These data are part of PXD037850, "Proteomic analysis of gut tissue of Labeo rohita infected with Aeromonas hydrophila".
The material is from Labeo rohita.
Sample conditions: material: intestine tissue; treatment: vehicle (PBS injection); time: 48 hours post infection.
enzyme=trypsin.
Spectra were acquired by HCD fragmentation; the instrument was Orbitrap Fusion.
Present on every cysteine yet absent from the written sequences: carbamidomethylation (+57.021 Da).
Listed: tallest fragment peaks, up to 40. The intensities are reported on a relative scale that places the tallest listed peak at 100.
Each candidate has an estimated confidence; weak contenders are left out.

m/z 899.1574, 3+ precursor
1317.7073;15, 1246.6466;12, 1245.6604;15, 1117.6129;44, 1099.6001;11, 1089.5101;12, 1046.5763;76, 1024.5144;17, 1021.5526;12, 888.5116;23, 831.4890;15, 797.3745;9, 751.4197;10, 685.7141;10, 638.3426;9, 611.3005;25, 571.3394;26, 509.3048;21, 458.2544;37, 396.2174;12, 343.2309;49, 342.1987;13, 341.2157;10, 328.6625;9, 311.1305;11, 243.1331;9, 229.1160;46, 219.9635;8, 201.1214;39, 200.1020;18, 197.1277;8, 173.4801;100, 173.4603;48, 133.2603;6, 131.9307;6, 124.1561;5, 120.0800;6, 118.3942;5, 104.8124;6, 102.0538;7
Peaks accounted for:
* 343.2309 = y3
* 458.2544 = y4
* 571.3394 = y5
* 831.4890 = y7
* 888.5116 = y8
* 1046.5763 = y10
* 1117.6129 = y11
* 1245.6604 = y12
* 229.1160 = b2
* 342.1987 = b3
* 1024.5144 = b10
* 1099.6001 = y11-H2O
* 611.3005 = b6-H2O
* 201.1214 = a2
* 197.1277 = internal PV
* 200.1020 = internal AQ
* 243.1331 = internal LE
* 341.2157 = internal LNL
* 396.2174 = internal PALN
* 509.3048 = internal PALNL
* 102.0538 = imm E
* 120.0800 = imm F
Best candidate: DLLGTEPALNLLEAQAGTGFIIDPVK - fairly confident
PTMs: none
Elemental formula: C122H199N29O39
Theoretical neutral mass: 2694.4480 Da
Error: +0.9 ppm
Bond coverage: 11 of 25
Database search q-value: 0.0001
Taxon: Labeo rohita
Neutral mass: 2694.450 Da
Stretches of unproven order: D1-L2, G4-N10, L11-A14, G17-T18, F20-I21, P24-K26